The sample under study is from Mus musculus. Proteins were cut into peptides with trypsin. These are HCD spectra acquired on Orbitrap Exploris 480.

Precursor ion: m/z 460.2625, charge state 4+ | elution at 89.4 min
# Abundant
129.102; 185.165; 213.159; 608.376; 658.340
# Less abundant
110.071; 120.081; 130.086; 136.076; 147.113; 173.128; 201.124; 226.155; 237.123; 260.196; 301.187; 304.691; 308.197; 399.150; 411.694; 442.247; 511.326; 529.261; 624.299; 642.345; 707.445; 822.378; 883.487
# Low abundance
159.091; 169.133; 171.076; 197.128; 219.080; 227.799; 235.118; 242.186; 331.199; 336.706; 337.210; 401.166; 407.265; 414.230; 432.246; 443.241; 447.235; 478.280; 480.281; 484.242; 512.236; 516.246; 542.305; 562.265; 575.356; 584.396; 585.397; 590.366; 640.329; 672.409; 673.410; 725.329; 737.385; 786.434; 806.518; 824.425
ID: IKGDLDISIPKPEGDLK (prob. 98%)
Formula: C82H140N20O27 | Theoretical neutral mass: 1837.0197 Da | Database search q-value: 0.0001 | From protein: AHNAK nucleoprotein (Ahnak, E9Q616) | Stretches of unproven order: I1-K2, G3-D4, L5-D6, S8-I9, P12-E13, G14-D15
Fragment assignments: y1-H2O at 129.102, y1-NH3 at 130.086, y1 at 147.113, b2 at 242.186, y2 at 260.196, int PEGD at 399.150, int GDLD at 401.166, b4 at 414.230, y4 at 432.246, y8^2 at 442.247, b9^2 at 478.280, int PEGDL at 512.236, y10^2 at 542.305, int PKPEGD at 624.299, y6-H2O at 640.329, b6 at 642.345, y6 at 658.340, y7 at 786.434, y8 at 883.487
Apparently also in the isolation window: IVVPPLPGK, charge 2, m/z 460.30; its peaks: b2 at 213.159, y3 at 301.187, y5 at 511.326, y6 at 608.376, y7 at 707.445, y8 at 806.518